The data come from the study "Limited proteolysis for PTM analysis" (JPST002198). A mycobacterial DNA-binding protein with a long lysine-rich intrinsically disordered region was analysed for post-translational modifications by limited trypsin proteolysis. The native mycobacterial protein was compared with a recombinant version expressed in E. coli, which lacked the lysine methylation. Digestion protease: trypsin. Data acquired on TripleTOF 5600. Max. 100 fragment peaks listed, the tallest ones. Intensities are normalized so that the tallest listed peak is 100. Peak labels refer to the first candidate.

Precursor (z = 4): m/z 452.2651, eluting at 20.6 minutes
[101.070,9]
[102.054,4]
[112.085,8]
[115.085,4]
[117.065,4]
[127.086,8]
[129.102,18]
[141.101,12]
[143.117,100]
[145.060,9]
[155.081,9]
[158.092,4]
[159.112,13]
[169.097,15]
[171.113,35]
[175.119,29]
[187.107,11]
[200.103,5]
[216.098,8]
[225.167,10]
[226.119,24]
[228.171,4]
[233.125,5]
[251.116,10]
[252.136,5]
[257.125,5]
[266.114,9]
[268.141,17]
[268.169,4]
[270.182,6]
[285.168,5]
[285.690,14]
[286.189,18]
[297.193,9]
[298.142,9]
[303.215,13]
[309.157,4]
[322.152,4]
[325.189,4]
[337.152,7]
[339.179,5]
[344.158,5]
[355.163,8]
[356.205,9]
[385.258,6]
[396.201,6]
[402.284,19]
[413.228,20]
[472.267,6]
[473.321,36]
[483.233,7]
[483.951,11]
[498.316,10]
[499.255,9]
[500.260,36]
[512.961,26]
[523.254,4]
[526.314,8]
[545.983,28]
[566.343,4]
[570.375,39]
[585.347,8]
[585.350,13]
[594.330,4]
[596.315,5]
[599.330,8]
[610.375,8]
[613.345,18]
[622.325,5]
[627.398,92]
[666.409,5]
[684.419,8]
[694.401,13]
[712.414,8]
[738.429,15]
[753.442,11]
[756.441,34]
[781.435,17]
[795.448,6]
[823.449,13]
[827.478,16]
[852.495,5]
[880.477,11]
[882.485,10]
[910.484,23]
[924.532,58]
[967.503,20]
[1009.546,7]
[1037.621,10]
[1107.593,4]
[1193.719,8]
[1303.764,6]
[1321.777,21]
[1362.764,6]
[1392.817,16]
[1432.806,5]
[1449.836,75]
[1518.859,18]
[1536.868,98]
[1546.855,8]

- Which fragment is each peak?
  175.119 y1; 303.215 y2; 402.284 y3; 473.321 y4; 570.375 y5; 285.690 y5^2; 627.398 y6; 756.441 y7; 827.478 y8; 924.532 y9; 1037.621 y10; 1193.719 y11; 1321.777 y12; 1392.817 y13; 1449.836 y14; 483.951 y14^3; 1536.868 y15; 512.961 y15^3; 545.983 y16^3; 171.113 b2; 270.182 b3; 158.092 y1-NH3; 286.189 y2-NH3; 385.258 y3-NH3; 610.375 y6-NH3; 738.429 y7-H2O; 1303.764 y12-H2O; 1432.806 y14-NH3; 1518.859 y15-H2O; 143.117 a2; 117.065 internal SG-CO; 127.086 internal GP-CO; 141.101 internal PA-CO; 145.060 internal SG; 155.081 internal GP; 159.112 internal VS-CO; 169.097 internal PA; 187.107 internal VS; 200.103 internal AQ; 216.098 internal SGA; 226.119 internal GPA; 228.171 internal VK; 257.125 internal GAQ; 268.169 internal PAV; 285.168 internal QR; 298.142 internal PAE; 325.189 internal GPAV; 344.158 internal SGAQ; 355.163 internal PAEG; 356.205 internal AQR; 413.228 internal GAQR; 523.254 internal PAEGPA; 101.070 immonium Q; 102.054 immonium E

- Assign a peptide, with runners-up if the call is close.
  AVVSGAQRLPAEGPAVKR, 0.99

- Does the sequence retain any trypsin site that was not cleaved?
  2 altogether: after R8 and K17.

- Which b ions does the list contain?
  b2 and b3.

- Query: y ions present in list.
  y1, y2, y3, y4, y5, y6, y7, y8, y9, y10, y11, y12, y13, y14, y15 and y16.